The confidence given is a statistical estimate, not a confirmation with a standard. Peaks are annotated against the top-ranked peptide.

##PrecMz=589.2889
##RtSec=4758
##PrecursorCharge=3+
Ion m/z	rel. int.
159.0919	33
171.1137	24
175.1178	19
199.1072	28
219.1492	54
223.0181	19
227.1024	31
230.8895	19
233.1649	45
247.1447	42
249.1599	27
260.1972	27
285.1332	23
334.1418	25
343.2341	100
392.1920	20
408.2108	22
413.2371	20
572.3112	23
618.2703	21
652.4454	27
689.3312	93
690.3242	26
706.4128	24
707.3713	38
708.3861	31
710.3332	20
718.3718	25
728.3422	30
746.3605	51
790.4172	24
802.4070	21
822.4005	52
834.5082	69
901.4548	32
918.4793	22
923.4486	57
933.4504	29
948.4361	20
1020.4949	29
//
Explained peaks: y2 +LK (260.20), y6 (707.37), y7 +D (822.40), y8 +T (923.45), y9 +P (1020.49), b3 +KHF (413.24), b6 +EGF (746.36), b6-18 (728.34), a6 (718.37), FEG internal (334.14)
Possible sequences:
  KHFEGFPTDGNFELK (fairly confident, 90%)
Monoisotopic mass: 1764.8471 Da | Mass error: -1.3 ppm | Precursor neutral mass: 1764.845 Da | Order not shown by the fragments: K1-F3, E4-F6, G10-E13, L14-K15

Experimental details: The biological source of the sample is Mus musculus. Digestion protease: trypsin. Fragmentation: HCD; instrument: Orbitrap Exploris 480.